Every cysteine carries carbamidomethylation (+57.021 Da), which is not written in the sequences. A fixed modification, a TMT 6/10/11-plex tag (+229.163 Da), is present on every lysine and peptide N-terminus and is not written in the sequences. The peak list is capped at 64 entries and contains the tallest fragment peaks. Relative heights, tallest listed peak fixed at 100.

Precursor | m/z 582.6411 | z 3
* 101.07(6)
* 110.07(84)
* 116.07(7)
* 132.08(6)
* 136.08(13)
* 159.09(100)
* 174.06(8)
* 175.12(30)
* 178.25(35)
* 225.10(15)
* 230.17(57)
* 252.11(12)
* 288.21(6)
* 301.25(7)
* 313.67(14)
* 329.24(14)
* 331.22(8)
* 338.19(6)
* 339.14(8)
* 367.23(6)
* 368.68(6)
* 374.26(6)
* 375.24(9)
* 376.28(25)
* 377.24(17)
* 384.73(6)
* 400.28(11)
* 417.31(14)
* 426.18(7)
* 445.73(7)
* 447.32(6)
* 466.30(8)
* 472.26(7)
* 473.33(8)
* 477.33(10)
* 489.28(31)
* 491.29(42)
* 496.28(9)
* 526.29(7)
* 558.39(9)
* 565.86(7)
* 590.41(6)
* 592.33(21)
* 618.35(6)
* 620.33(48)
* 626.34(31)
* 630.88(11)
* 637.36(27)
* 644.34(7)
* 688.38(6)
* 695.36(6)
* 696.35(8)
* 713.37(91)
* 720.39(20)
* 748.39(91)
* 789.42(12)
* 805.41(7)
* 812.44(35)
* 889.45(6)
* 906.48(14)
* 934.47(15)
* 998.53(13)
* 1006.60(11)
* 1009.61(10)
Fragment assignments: 175.12 (y1 +R), 288.21 (y2 +L), 375.24 (y3 +S), 489.28 (y4 +N), 626.34 (y5 +H), 313.67 (y5++), 713.37 (y6 +S), 812.44 (y7 +V), 998.53 (y8 +W), 377.24 (b1 +F), 491.29 (b2 +N), 620.33 (b3 +E), 748.39 (b4 +Q), 934.47 (b5 +W), 472.26 (y4-NH3), 695.36 (y6-H2O), 696.35 (y6-NH3), 592.33 (a3), 720.39 (a4), 906.48 (a5), 225.10 (int. SH), 252.11 (int. HN), 339.14 (int. SHN), 426.18 (int. SHNS), 101.07 (immonium Q), 110.07 (immonium H), 159.09 (immonium W), 230.17 (intact tag)
Rank 1: FNEQWVSHNSLR, 99%
Precursor mass error: +9.5 ppm
Intensity explained: 70%
Protein's organism: Desulfitobacterium hafniense
Precursor neutral mass: 1744.901 Da
Residues whose order the peaks leave open: none

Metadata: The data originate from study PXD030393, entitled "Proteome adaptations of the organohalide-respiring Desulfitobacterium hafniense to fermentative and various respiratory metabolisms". This sample is of Desulfitobacterium hafniense DCB-2 origin. Conditions of this sample: strain: DCB-2; material: cells; extract: OFF-Gel peptide fraction; fraction: 09. Enzyme: trypsin. Spectra were acquired by HCD fragmentation; the instrument was Orbitrap Fusion Lumos.